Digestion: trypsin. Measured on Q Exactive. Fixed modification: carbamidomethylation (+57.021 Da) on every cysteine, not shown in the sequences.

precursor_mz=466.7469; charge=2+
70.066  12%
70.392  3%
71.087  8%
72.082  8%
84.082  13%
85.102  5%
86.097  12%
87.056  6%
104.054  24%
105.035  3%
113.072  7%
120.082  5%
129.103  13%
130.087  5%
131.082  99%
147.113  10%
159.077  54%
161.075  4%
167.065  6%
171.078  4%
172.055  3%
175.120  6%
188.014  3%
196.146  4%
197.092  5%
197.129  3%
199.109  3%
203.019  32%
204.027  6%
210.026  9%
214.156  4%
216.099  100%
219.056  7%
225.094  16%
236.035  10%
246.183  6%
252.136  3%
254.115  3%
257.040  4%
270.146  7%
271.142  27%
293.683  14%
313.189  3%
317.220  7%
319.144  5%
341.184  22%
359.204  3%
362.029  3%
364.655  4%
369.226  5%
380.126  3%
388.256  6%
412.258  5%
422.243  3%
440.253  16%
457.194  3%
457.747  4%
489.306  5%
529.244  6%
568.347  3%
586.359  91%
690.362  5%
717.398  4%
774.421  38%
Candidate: SAGMPTAAVK
Estimated probability: 0.99
Competing matches: none close
Modifications: none; Theoretical neutral mass: 931.4797 Da; Error: -0.5 ppm; Share of listed intensity explained: 69%; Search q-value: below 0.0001; Observed mass: 931.479 Da
Fragment ions:
70.066,P immonium
72.082,V immonium
84.082,K-NH3 immonium
104.054,M immonium
129.103,y1-H2O+
130.087,y1-NH3+
131.082,a2+
147.113,y1+
159.077,b2+
199.109,int PT
216.099,b3+
246.183,y2+
252.136,int PTA-H2O
270.146,int PTA
293.683,y6++
317.220,y3+
341.184,int PTAA
359.204,y7++
388.256,y4+
440.253,int PTAAV
457.747,parent-H2O++
489.306,y5+
568.347,y6-H2O+
586.359,y6+
717.398,y7+
774.421,y8+